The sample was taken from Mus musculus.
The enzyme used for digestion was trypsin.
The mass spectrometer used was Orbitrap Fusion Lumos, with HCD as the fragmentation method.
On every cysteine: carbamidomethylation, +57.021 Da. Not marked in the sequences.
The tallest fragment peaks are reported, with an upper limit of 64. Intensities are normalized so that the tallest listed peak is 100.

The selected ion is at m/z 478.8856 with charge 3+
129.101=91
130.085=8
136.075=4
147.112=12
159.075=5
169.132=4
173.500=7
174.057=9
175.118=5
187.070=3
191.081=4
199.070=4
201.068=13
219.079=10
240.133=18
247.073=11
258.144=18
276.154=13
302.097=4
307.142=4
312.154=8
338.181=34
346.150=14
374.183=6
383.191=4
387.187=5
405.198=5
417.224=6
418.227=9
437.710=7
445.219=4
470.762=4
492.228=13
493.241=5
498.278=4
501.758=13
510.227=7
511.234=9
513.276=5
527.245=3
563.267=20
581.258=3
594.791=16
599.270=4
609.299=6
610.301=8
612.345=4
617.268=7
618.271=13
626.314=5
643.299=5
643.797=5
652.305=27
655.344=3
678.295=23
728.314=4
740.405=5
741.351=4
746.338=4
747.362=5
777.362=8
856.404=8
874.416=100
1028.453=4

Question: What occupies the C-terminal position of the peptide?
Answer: Lysine, symbol K.

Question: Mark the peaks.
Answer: 129.101 y1-H2O, 130.085 y1-NH3, 147.112 y1, 159.075 internal-AS, 187.070 internal-GE, 219.079 a2, 247.073 b2, 258.144 y2-H2O, 276.154 y2, 302.097 internal-DGE, 312.154 internal-PVD, 383.191 internal-PVDA, 387.187 y3-H2O, 405.198 y3, 437.710 y8²⁺, 492.228 y4, 493.241 y9-NH3²⁺, 501.758 y9²⁺, 563.267 y5, 594.791 y11²⁺, 599.270 internal-PVDASE, 643.299 y12-H2O²⁺, 643.797 y12-NH3²⁺, 652.305 y12²⁺, 678.295 y6, 777.362 y7, 856.404 y8-H2O, 874.416 y8

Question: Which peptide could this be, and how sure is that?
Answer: {"MDGEKPVDASEEK": "almost certain, 99%"}

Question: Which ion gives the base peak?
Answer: The identity of the m/z 874.416 peak is y8: the last 8 residues (PVDASEEK), charge 1+.

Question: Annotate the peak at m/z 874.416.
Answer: The peak at m/z 874.416 belongs to y8, i.e. the last 8 residues (PVDASEEK), charge 1+.

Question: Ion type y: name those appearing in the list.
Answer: y1, y2, y3, y4, y5, y6, y7, y8, y9, y11 and y12.